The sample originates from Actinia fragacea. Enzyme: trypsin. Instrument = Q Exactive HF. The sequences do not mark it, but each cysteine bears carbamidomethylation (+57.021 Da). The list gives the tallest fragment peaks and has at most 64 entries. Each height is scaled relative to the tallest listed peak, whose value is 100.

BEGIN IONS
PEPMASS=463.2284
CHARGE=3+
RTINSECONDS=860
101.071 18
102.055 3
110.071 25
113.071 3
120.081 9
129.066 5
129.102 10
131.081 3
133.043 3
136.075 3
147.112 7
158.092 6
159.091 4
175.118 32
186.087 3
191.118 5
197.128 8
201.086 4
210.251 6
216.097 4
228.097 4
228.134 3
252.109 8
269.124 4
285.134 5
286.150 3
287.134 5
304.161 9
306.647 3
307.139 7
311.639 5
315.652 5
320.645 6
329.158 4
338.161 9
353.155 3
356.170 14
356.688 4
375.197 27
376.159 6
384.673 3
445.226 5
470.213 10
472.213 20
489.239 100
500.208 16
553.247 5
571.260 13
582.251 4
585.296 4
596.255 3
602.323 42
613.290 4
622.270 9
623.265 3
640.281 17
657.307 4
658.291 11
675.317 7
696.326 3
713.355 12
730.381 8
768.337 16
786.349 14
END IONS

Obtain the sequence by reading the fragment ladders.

In neutral form, the 3+ precursor at m/z 463.2284 has a mass of 1386.663 Da.

y fragments, read from the C-terminus, starting with one water and one proton (19.018):
y1 175.118: +156.100 = R
y2 304.161: +129.043 = E
y3 375.197: +71.036 = A
y4 489.239: +114.042 = N
y5 602.323: +113.084 = L/I
y6 730.381: +128.058 = Q
End of the y ladder to MH+: 657.29 = a gap (residues unknown)

b series read N-terminus first; origin at a proton (1.007):
b(n) 356.170: +355.163 = a gap (residues unknown)
b(n) 470.213: +114.043 = N
b(n) 571.260: +101.047 = T
b(n) 658.291: +87.031 = S
b(n) 786.349: +128.058 = Q

That gives [355.163]NTSQLNAER; these steps do not settle the rest. Read L as L or I.

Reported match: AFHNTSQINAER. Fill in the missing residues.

AFH accounts for the 355.163 gap (calc. 355.164).
Total: 1386.664 Da calculated, 1386.663 Da from the precursor.

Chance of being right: 99%
Labelled peaks: 101.071 imm. Q, 102.055 imm. E, 110.071 imm. H, 120.081 imm. F, 158.092 y1-NH3, 175.118 y1, 186.087 internal-NA, 191.118 a2, 201.086 internal-AE, 216.097 internal-NT, 228.134 internal-IN, 252.109 internal-HN, 285.134 internal-FH, 286.150 y2-H2O, 287.134 y2-NH3, 304.161 y2, 320.645 b6-H2O^2, 338.161 b3-H2O, 353.155 internal-HNT, 356.170 b3, 356.688 y6-H2O^2, 375.197 y3, 384.673 b7-H2O^2, 470.213 b4, 472.213 y4-NH3, 489.239 y4, 553.247 b5-H2O, 571.260 b5, 602.323 y5, 640.281 b6-H2O, 658.291 b6, 713.355 y6-NH3, 730.381 y6, 768.337 b7-H2O, 786.349 b7